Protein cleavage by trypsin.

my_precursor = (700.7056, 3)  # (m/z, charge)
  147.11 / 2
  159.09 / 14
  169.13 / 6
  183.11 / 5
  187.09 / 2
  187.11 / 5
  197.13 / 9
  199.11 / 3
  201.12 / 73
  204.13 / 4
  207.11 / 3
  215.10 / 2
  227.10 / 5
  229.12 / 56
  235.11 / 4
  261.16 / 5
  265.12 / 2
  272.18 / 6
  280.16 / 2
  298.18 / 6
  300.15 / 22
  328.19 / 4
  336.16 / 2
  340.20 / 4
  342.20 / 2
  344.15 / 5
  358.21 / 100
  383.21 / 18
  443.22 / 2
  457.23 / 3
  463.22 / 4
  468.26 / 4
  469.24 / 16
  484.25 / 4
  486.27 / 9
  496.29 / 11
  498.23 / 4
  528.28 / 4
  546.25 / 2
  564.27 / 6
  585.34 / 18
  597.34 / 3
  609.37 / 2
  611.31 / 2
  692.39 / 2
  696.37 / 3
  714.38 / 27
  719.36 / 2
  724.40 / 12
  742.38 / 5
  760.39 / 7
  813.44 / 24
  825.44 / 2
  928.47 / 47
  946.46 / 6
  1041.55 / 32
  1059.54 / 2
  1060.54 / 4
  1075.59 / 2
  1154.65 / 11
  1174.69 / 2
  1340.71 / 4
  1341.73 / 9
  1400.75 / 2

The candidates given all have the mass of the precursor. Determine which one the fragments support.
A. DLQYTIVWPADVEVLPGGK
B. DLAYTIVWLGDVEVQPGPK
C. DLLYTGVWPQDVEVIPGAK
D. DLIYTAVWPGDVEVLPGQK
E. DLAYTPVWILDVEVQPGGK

E, namely DLAYTPVWILDVEVQPGGK. Matched b and y ion counts: 5 for A, 6 for B, 4 for C, 5 for D and 19 for E.

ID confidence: very strong
Marked peaks: y4 (358.21), a2 (201.12), b2 (229.12), y9 (928.47), y10 (1041.55), y7 (714.38), y8 (813.44), b3 (300.15), int(PVW) (383.21), y6 (585.34), y5-NH3 (469.24), W immonium (159.09), int(PVWILD) (724.40), y11 (1154.65), int(PVWI) (496.29), y5 (486.27), int(PV) (197.13), b7 (760.39), b5 (564.27), int(PV-CO) (169.13), int(TPV) (298.18), b8 (946.46), y3 (261.16), int(DVE) (344.15), y2-NH3 (187.11), b7-H2O (742.38), y2 (204.13), y12 (1340.71), int(TPVW) (484.25), int(WILD) (528.28), y4-H2O (340.20), b4 (463.22), int(LDV) (328.19), int(AY) (235.11), y7-H2O (696.37), int(TP) (199.11), int(AY-CO) (207.11), int(LDVE) (457.23), int(PVWIL) (609.37), int(AYT) (336.16), b5-H2O (546.25), int(YT) (265.12), int(ILD) (342.20), int(DVEV) (443.22), int(DV) (215.10), b9 (1059.54), int(TPV-H2O) (280.16), y1 (147.11)